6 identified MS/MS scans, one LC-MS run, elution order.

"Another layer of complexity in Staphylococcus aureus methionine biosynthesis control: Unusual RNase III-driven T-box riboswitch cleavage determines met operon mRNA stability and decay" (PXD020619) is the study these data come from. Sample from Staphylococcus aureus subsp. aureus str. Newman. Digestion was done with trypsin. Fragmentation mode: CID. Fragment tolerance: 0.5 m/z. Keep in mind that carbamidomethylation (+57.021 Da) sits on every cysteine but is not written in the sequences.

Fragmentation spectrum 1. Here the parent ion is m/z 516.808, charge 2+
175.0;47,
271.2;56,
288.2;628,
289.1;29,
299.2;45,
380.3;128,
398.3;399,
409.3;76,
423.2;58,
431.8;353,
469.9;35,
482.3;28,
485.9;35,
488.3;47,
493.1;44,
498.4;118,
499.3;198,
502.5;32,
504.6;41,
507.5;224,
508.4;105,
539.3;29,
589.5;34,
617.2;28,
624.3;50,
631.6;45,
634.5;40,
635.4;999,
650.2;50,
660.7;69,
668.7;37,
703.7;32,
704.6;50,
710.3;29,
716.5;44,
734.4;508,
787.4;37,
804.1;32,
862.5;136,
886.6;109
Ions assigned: y3 +YVK (409.3), y5 +PE (635.4), y6 +V (734.4), y7 +K (862.5), y7++ (431.8), y8++ +L (488.3), b3 +GLK (299.2), b4 +V (398.3), b6 +PE (624.3), b7 +Y (787.4), b8 +V (886.6), y6-H2O (716.5), b4-H2O (380.3), a3 (271.2), prec-H2O++ (507.5)
Best match: GLKVPEYVK
Posterior probability: 99%
Close rivals: none in contention
PTMs: none

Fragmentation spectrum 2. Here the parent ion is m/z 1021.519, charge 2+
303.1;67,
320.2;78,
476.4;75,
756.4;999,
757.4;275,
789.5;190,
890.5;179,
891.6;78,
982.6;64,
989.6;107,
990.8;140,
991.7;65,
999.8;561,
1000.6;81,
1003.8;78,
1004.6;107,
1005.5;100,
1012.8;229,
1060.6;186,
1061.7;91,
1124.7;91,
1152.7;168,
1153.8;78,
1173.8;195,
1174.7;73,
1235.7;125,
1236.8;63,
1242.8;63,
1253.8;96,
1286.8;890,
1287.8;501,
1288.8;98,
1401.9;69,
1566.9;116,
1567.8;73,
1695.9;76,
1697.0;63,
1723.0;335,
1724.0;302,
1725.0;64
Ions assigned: y4 (476.4), y7 +PSE (789.5), y8 +T (890.5), y9 +V (989.6), y10 +A (1060.6), y11 +I (1173.8), y12 +I (1286.8), y13 +D (1401.9), y16 +PHS (1723.0), b2 +YR (320.2), b6 (756.4), b8 +II (982.6), b10 +AV (1152.7), b11 +T (1253.8), b14 +PSE (1566.9), b15 +E (1695.9), b2-NH3 (303.1), b11-H2O (1235.7), a10 (1124.7), prec-H2O++ (1012.8), b6 iso1 (757.4), y8 iso1 (891.6), y10 iso1 (1061.7), b10 iso1 (1153.8), y11 iso1 (1174.7), y12 iso1 (1287.8), b14 iso1 (1567.8), b15 iso1 (1697.0), y16 iso1 (1724.0)
Best match: YRPHSDIIAVTPSEETAR
Posterior probability: 99%
Close rivals: none in contention
PTMs: none

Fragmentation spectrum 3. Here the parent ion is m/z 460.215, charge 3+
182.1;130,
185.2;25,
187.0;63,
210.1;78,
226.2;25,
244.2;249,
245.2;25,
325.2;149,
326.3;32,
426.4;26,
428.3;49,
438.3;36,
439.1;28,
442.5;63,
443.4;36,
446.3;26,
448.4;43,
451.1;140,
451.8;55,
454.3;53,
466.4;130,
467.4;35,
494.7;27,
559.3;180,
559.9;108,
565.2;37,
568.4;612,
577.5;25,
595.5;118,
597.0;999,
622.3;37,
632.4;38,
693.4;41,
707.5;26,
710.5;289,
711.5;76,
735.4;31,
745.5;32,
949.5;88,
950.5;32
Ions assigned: y7++ (438.3), y8++ +L (494.7), y10++ +GF (597.0), b2 +GE (187.0), y2 or b3 (244.2), b10-H2O++ or y9-H2O++ (559.3), y9++ or b10++ (568.4)
Best match: GEGFLTDHYDPK
Posterior probability: 90%
Close rivals: none in contention
PTMs: none

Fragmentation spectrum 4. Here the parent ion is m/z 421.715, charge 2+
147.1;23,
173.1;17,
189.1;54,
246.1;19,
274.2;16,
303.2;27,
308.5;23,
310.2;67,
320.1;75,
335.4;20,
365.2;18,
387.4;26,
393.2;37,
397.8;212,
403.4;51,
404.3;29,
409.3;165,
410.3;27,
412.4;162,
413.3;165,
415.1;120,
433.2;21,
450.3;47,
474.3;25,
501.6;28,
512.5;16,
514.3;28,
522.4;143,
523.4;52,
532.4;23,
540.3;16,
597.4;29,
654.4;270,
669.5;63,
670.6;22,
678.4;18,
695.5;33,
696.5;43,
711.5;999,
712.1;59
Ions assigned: y1 +K (147.1), y3 +GV (303.2), y4 +F (450.3), y6 +GF (654.4), y7 +G (711.5), b2 +MG (189.1), b4 +GF (393.2), b5 +F (540.3), b7 +GV (696.5), b5-H2O (522.4), b7-H2O (678.4), b5-H2O iso1 (523.4)
Best match: MGGFFGVK
Posterior probability: 99%
Close rivals: none in contention
PTMs: none

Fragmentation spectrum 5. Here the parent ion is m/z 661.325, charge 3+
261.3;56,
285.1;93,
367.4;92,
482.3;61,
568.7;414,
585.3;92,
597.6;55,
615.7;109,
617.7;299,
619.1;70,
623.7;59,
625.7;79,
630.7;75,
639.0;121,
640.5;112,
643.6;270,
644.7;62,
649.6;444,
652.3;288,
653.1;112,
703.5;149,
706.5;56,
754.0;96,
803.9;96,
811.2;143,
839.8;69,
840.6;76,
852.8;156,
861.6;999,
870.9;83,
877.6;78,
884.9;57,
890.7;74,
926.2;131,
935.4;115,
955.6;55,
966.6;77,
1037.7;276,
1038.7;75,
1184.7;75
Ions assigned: y6++ (367.4), y13++ (703.5), y14++ +T (754.0), y15++ +N (811.2), y16++ +T (861.6), y17++ +F (935.4), y17+++ (623.7), b2 +IF (261.3), b16++ (840.6), y2-H2O (285.1), y16-H2O+++ (568.7), y17-H2O++ (926.2)
Best match: IFTNTANAMEGVTDDVKR
Posterior probability: 90%
Close rivals: none in contention
PTMs: none

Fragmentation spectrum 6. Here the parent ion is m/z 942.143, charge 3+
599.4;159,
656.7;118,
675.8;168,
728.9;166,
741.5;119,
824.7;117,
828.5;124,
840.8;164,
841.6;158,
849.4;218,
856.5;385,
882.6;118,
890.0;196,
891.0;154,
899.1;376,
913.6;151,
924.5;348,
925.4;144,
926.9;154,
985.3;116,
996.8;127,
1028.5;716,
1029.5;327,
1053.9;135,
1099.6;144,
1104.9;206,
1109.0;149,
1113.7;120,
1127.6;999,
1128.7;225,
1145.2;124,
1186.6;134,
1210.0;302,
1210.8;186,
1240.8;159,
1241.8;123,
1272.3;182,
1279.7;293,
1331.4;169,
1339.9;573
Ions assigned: y7 (913.6), y8 +D (1028.5), y9 +V (1127.6), y10 +L (1240.8), y12++ +IQ (741.5), y16++ (985.3), y19++ +GSI (1113.7), b5 (599.4), b8 +GSI (856.5), b10 +EN (1099.6), b13++ +DEI (728.9), b15++ +QL (849.4), b16++ +V (899.1), b20++ (1145.2), b21++ +E (1210.0), b23++ +FI (1339.9), b16-H2O++ (890.0), a8 (828.5), y8 iso1 (1029.5), y9 iso1 (1128.7), y10 iso1 (1241.8)
Best match: KEEIVGSIENDEIQLVDDYVEFIK
Posterior probability: 99%
Close rivals: none in contention
PTMs: none